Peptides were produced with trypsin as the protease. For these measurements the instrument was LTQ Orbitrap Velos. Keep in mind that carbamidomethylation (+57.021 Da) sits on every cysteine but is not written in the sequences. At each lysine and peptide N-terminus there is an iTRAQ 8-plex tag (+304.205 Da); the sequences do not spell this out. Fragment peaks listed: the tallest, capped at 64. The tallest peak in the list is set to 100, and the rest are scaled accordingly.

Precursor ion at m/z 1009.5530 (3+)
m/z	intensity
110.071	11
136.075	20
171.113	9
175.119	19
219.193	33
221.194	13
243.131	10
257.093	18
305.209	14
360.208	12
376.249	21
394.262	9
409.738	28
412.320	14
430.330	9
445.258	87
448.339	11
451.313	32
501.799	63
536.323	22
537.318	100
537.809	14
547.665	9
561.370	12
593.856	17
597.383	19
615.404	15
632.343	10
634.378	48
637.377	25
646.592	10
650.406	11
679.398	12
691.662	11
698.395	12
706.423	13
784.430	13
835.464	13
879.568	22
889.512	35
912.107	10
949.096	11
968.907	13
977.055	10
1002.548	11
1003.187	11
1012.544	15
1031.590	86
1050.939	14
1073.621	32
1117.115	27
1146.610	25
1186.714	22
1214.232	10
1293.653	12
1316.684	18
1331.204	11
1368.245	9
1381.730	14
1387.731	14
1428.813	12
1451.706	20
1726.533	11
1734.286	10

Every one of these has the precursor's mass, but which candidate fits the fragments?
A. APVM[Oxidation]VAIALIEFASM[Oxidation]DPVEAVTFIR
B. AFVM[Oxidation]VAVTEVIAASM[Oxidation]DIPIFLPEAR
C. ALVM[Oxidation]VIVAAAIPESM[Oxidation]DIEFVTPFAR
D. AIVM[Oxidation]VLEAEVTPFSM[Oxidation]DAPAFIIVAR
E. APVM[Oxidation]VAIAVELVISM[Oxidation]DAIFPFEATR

Choice A (APVM[Oxidation]VAIALIEFASM[Oxidation]DPVEAVTFIR). Matched b and y ions: 12 for A, 2 for B, 3 for C, 3 for D and 4 for E.

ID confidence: very strong
Peak annotations:
y1: 175.119
b1: 376.249
y4: 536.323
y6: 706.423
y7: 835.464
b6: 889.512
y9: 1031.590
b8: 1073.621
y10: 1146.610
b9: 1186.714
y11: 1293.653
y12-CH4SO: 1316.684
y13: 1451.706